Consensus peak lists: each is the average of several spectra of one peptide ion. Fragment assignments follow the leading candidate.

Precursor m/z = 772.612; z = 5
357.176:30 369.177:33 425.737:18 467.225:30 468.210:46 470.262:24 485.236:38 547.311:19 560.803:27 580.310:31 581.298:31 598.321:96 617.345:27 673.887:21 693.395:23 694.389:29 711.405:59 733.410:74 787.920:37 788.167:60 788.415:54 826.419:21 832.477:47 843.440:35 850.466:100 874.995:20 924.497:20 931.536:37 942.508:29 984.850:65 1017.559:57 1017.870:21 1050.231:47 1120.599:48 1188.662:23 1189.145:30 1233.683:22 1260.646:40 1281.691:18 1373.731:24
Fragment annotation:
int(AGID) 357.18
int(PVGD) 369.18
y7++ 425.74
b5-H2O 467.23
b5-NH3 468.21
b5 485.24
y10++ 560.80
b6-H2O 580.31
b6-NH3 581.30
b6 598.32
y11++ 617.35
y12++ 673.89
b7-H2O 693.40
b7 711.41
y7 850.47
y16++ 875.00
y17++ 931.54
y26+++ 984.85
y27+++ 1017.87
y10 1120.60
y11 1233.68
y22++ 1281.69
Rank 1: QAGIDLLPVGDFAWYDHVLTTSLLLGNVPARHQNK (prob. 90%)
Elemental formula: C176H272N48O50; Calculated mass: 3858.0217 Da; Protein match: 5-methyltetrahydropteroyltriglutamate--homocysteine methyltransferase (metE, P25665); Protein positions: 53-87

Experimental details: The sample was obtained from Escherichia coli. Ion dissociation was performed by HCD.